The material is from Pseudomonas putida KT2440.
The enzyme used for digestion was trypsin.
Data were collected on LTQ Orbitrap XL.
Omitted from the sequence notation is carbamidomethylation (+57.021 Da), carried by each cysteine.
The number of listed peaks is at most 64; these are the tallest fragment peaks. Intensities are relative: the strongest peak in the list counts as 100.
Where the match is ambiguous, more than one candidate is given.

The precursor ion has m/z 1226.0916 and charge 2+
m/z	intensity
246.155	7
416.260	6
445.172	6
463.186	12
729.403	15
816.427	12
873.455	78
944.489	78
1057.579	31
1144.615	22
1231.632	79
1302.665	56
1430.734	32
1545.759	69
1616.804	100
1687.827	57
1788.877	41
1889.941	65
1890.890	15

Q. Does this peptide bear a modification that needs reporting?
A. The answer is no.

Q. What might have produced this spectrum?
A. TMTEVTTAADQASSLAGSGQQGLAR [99%]

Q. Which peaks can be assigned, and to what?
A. 246.155: y2 | 416.260: y4 | 445.172: b4-H2O | 463.186: b4 | 729.403: y7 | 816.427: y8 | 873.455: y9 | 944.489: y10 | 1057.579: y11 | 1144.615: y12 | 1231.632: y13 | 1302.665: y14 | 1430.734: y15 | 1545.759: y16 | 1616.804: y17 | 1687.827: y18 | 1788.877: y19 | 1889.941: y20

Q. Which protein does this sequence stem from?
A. Methyl-accepting chemotaxis transducer (PP_1488, Q88MT0), residues 317 to 341.